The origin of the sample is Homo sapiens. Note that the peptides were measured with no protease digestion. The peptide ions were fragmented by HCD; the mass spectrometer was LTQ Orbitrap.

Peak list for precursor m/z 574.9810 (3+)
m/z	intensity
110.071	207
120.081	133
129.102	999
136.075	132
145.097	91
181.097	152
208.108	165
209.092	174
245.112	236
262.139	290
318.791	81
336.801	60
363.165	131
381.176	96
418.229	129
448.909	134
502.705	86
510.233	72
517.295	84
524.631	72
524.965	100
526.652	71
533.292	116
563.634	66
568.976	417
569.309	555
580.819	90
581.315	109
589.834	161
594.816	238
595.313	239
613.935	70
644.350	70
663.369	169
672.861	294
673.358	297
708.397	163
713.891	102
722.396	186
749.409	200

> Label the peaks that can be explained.
262.14 (y2 +KD), 418.23 (y4 +GV), 517.30 (y5 +V), 533.29 (y10^2), 589.83 (y11^2 +L), 663.37 (y12^2 +F), 713.89 (y13^2 +T), 749.41 (y14^2 +A), 245.11 (y2-17), 581.32 (y11-17^2), 208.11 (b2-18), 209.09 (b2-17), 381.18 (b4-17), 594.82 (b11-18^2), 595.31 (b11-17^2), 644.35 (b12-18^2), 672.86 (b13-18^2), 673.36 (b13-17^2), 722.40 (b14-18^2), 568.98 (precursor-18^3), 569.31 (precursor-17^3), 110.07 (immonium H), 120.08 (immonium F)

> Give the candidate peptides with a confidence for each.
QPATFLARSPHVGVKD
Confidence: 0.99
Competing matches: n/a

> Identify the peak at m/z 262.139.
The peak at m/z 262.139 is y2: the last 2 residues (KD), charge 1+.

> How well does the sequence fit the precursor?
The theoretical value, m/z 574.9810, yields a relative error of -0.1 ppm.

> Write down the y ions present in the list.
y2, y4, y5, y10, y11, y12, y13 and y14.